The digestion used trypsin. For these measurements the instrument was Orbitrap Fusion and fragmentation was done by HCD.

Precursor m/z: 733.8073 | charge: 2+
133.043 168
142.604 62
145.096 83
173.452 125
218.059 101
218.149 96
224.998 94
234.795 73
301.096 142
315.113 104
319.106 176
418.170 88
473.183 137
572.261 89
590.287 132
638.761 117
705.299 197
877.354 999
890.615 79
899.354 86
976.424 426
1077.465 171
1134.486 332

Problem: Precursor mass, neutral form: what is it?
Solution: 1465.600 Da. Working: subtract the proton mass 1.00728 from the m/z, then multiply by 2.

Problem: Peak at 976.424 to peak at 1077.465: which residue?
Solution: Spacing 101.041 -> threonine (T), residue mass 101.048.

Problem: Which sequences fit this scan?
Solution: ATC[Carbamidomethyl]GTVGDDNEEAK - high

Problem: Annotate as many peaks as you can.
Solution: [(133.043, "C(cam) immonium"), (145.096, "a2"), (218.059, "int(C[Carbamidomethyl]G)"), (218.149, "y2"), (301.096, "int(TC[Carbamidomethyl]G-H2O)"), (315.113, "b3-H2O"), (319.106, "int(TC[Carbamidomethyl]G)"), (473.183, "b5-H2O"), (572.261, "b6-H2O"), (590.287, "y5"), (638.761, "y12-H2O++"), (705.299, "y6"), (877.354, "y8"), (976.424, "y9"), (1077.465, "y10"), (1134.486, "y11")]